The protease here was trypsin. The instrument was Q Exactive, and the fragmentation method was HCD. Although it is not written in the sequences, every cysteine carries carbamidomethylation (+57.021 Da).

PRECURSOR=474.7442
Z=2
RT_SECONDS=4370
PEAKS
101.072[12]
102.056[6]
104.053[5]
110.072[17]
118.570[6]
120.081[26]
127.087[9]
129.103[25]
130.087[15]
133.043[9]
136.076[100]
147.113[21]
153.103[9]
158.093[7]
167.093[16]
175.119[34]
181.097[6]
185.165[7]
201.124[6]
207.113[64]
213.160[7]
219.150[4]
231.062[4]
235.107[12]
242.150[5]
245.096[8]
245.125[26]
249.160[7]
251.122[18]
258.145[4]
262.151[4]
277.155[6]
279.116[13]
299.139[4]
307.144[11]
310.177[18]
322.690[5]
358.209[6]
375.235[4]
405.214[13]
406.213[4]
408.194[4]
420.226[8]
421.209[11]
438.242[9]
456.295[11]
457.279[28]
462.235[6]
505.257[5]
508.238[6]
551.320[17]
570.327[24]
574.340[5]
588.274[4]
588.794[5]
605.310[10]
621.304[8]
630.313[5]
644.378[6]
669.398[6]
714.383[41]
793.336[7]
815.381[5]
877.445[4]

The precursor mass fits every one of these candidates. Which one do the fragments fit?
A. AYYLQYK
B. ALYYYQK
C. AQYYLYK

A, sequence AYYLQYK.

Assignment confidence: high, 99%
Assigned peaks: 136.076 immonium Y; 207.113 a2; 714.383 y5; 129.103 y1-H2O; 147.113 y1; 310.177 y2; 551.320 y4; 130.087 y1-NH3; 405.214 internal-YLQ; 101.072 immonium Q; 235.107 b2; 421.209 y3-NH3; 420.226 y3-H2O; 621.304 b5-H2O; 877.445 y6